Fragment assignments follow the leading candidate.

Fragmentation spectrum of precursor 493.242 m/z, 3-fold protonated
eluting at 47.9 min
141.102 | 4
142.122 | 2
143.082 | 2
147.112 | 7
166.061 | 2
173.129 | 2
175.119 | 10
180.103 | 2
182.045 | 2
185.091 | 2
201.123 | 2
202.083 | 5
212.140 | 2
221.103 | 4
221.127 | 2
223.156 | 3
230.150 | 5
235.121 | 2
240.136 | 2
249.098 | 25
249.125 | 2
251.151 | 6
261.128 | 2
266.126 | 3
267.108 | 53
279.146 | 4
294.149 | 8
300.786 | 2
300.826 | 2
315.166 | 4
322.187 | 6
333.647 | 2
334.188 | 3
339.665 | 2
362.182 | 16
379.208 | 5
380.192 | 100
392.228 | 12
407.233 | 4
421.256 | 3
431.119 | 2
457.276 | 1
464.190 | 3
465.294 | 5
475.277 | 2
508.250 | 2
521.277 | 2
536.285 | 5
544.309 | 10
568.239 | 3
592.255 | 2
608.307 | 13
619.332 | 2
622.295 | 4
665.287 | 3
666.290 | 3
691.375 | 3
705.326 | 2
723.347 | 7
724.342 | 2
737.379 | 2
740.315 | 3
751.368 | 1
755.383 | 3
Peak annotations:
147.112 → y1
230.150 → y2-CH4SO
294.149 → y2
362.182 → b6²⁺
379.208 → b3
407.233 → y3
457.276 → y4-CH4SO
508.250 → b4
521.277 → y4
544.309 → y5-CH4SO
608.307 → y5
622.295 → b5
691.375 → y6-CH4SO
705.326 → b6-H2O
723.347 → b6
737.379 → y6-H2O
755.383 → y6
What it could be:
  LQHENTFSNIM[Oxidation]K (confidence 0.99)
Chemical formula: C63H100N18O21S; Monoisotopic mass: 1476.7031 Da; Matched intensity: 23%; Cleavages seen: 9 of 11; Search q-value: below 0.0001; Protein: Acetyl-coenzyme A thioesterase (Acot12, Q99NB7); Location: 149-160

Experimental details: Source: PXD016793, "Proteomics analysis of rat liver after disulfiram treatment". Organism of origin: Rattus norvegicus. Recorded for this sample: strain: Sprague-Dawley; material: liver; treatment: disulfiram; dose: 100 mg/kg body weight; medium: standard diet; time: 12 weeks. The digestion used trypsin. Measured on Q Exactive (HCD).